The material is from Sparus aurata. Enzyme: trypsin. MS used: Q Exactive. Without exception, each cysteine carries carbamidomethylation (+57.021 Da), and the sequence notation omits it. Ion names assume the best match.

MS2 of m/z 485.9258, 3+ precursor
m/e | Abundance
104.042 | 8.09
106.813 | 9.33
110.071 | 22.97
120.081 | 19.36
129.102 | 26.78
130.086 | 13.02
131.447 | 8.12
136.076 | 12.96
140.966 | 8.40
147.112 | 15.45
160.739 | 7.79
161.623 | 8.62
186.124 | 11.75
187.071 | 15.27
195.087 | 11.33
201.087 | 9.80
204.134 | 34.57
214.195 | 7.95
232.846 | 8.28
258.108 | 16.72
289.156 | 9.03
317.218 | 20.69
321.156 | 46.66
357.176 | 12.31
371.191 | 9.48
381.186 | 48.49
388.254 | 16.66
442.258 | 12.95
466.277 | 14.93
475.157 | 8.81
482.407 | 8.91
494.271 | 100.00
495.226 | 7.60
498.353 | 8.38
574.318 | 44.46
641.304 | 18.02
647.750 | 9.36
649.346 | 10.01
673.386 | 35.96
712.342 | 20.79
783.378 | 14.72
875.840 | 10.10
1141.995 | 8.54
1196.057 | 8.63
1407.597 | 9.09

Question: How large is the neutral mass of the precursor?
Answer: Multiplying (m/z − 1.00728) by 3 gives a neutral mass of 1454.756 Da.

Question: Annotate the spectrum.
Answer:
mz,ion
147.112,y1
204.134,y2
317.218,y3
388.254,y4
574.318,y6
673.386,y7
195.087,b2
381.186,b4
494.271,b5
641.304,b6
321.156,b6^2
712.342,b7
783.378,b8
129.102,y1-18
130.086,y1-17
186.124,y2-18
466.277,a5
187.071,int GE
201.087,int EA
258.108,int GEA
357.176,int AVGE
371.191,int GEAI
110.071,immonium H

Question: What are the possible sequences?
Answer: HGSVIM(ox)AAVGEAIGK
Assignment confidence: confident, 99%